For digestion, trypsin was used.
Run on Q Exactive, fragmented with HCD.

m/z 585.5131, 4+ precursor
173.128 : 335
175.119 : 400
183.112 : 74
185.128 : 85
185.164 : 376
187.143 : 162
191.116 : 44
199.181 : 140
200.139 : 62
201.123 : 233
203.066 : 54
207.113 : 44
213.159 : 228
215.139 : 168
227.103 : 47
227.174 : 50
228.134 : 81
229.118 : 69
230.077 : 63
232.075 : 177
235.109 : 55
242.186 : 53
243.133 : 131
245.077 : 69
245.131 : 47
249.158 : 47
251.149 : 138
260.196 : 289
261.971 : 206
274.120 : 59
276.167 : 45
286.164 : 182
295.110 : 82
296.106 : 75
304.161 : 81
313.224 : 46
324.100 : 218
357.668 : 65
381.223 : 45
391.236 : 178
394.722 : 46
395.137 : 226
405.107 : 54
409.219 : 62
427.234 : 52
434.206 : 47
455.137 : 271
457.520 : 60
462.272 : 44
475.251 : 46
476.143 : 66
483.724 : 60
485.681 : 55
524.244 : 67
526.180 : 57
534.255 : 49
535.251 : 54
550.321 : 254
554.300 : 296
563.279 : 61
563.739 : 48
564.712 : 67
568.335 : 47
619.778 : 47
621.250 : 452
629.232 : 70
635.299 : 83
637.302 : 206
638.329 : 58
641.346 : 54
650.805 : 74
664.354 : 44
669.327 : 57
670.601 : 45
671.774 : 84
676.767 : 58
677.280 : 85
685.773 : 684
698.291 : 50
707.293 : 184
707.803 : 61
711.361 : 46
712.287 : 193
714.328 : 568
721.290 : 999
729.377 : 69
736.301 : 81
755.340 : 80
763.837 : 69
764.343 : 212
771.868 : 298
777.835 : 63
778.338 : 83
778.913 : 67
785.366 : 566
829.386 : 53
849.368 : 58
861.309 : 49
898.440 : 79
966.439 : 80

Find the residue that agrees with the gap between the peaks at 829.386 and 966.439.
The spacing of 137.053 matches histidine (H), whose residue mass is 137.059.

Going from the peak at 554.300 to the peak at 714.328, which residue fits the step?
They sit 160.028 apart, and that matches cysteine (C) with carbamidomethylation (residue mass 160.031).

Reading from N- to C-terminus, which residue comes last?
K = lysine.

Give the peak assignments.
y2-H2O (242.186) | y2 (260.196) | y5 2+ (357.668) | a4 (381.223) | y3 (391.236) | int. AC(cam)Y (395.137) | int. C(cam)DE (405.107) | b4 (409.219) | int. C(cam)YM (455.137) | b12 3+ (457.520) | int. C(cam)DEA (476.143) | b9 2+ (483.724) | b5 (524.244) | int. AC(cam)YM (526.180) | y4 (554.300) | b10 2+ (563.739) | b11 2+ (621.250) | b12-H2O 2+ (676.767) | b12 2+ (685.773) | b13-H2O 2+ (712.287) | y5 (714.328) | b13 2+ (721.290) | b14 2+ (777.835) | b14 2+ 13C (778.338) | y6 (785.366) | b8 (829.386) | y7 (898.440) | b9 (966.439)

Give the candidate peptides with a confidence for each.
IGTHN(deam)GTFHC(cam)DEALAC(cam)YMLK, very likely, 95%

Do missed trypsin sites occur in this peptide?
None.

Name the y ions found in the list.
y2, y3, y4, y5, y6 and y7.

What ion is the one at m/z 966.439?
The peak at m/z 966.439 is b9: the first 9 residues (IGTHNGTFH), charge 1+.

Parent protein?
Uncharacterized protein (TRIADDRAFT_52107, B3RLS8, Trichoplax adhaerens), residues 17 to 36.